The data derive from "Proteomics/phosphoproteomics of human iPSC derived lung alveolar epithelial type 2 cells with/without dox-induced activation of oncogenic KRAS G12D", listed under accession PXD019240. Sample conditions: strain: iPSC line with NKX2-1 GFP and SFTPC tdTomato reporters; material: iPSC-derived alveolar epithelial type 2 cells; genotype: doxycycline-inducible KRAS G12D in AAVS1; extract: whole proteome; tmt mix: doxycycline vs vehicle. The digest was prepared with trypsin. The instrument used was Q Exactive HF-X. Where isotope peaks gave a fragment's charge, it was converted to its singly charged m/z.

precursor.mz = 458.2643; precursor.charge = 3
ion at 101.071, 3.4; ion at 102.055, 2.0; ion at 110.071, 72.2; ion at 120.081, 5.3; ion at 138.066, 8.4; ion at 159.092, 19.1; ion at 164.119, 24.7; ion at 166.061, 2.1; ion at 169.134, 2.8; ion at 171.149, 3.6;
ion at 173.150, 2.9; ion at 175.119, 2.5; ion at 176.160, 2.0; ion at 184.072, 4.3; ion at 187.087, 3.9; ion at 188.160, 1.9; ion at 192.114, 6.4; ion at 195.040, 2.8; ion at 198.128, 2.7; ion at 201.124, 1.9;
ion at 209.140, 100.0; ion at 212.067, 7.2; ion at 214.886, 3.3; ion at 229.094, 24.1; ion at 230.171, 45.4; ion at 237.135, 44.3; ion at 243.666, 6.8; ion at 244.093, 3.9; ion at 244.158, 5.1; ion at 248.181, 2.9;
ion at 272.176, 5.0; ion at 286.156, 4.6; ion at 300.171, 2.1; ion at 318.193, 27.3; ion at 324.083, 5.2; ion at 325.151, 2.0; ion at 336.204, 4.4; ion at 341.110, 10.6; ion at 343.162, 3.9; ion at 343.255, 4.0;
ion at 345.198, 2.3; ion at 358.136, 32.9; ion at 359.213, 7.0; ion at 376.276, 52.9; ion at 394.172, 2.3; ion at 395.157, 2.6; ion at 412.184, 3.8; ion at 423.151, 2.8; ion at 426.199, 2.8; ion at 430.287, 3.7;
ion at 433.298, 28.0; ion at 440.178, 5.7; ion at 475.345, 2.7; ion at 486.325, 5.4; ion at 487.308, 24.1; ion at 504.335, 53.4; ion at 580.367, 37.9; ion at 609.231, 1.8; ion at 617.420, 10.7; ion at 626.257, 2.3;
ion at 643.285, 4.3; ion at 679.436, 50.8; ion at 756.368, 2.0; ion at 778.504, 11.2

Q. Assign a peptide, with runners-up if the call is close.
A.
1. NNEVWLIQK[TMT6plex] (confidence 99%)

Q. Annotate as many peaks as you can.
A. 376.276 y(1), 504.335 y(2), 617.420 y(3), 229.094 b(2), 358.136 b(3), 643.285 b(5), 756.368 b(6), 486.325 y(2)-18, 487.308 y(2)-17, 244.158 y(2)-17^2+, 212.067 b(2)-17, 341.110 b(3)-17, 440.178 b(4)-17, 626.257 b(5)-17, 325.151 int(NEV-18), 343.162 int(NEV), 101.071 immonium Q, 102.055 immonium E, 159.092 immonium W, 230.171 whole tag

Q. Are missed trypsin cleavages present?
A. Zero missed sites.